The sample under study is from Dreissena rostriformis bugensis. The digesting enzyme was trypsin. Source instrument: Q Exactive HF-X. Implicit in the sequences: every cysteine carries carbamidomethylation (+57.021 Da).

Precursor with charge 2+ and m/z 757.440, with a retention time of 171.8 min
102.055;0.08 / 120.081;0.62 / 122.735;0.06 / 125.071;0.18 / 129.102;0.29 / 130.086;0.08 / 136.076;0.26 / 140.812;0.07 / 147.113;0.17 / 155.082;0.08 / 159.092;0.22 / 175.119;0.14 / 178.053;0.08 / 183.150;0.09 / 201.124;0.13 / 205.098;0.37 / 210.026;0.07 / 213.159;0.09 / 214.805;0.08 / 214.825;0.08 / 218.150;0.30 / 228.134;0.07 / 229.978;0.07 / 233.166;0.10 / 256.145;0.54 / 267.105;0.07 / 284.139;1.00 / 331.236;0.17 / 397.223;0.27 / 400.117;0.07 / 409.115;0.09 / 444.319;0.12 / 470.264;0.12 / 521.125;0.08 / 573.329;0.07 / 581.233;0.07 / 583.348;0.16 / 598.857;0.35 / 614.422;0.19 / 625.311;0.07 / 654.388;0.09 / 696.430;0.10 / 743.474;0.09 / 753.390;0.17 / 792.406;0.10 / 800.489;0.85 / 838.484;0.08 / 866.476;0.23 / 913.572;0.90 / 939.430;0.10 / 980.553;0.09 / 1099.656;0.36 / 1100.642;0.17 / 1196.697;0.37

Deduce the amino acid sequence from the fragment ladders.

From precursor m/z 757.440 and charge 2+, the neutral mass comes to 1512.865 Da.

From a start of water plus a proton (19.018), the y ions read from the C-terminal end:
y1 147.113: +128.095 = K
y2 218.150: +71.037 = A
y3 331.236: +113.086 = L/I
y4 444.319: +113.083 = L/I
y6 614.422: +170.103 = a gap consistent with A + V, or G + L/I
y7 743.474: +129.052 = E
y8 800.489: +57.015 = G
y9 913.572: +113.083 = L/I
y10 1099.656: +186.084 = W
y11 1196.697: +97.041 = P
The gap from the last y ion to the whole peptide (MH+) is 317.18, which corresponds to a stretch that the mass alone does not identify

Result: <gap 317.18>PWLGE<gap 170.103>LLAK, incomplete where a mass is shown. L stands for leucine or isoleucine, which have the same mass.

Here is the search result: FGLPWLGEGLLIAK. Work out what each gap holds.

FGL accounts for the 317.18 gap (calc. 317.174).
GL accounts for the 170.103 gap (calc. 170.106).
Total: 1512.870 Da calculated, 1512.865 Da from the precursor.

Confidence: 99%
Peak identities: 102.06 is imm(E) | 120.08 is imm(F) | 129.10 is y1-H2O | 130.09 is y1-NH3 | 147.11 is y1 | 159.09 is imm(W) | 201.12 is y2-NH3 | 205.10 is b2 | 218.15 is y2 | 256.15 is int. PW-CO | 284.14 is int. PW | 331.24 is y3 | 397.22 is b4-H2O | 444.32 is y4 | 598.86 is y11 2+ | 614.42 is y6 | 743.47 is y7 | 800.49 is y8 | 913.57 is y9 | 1099.66 is y10 | 1196.70 is y11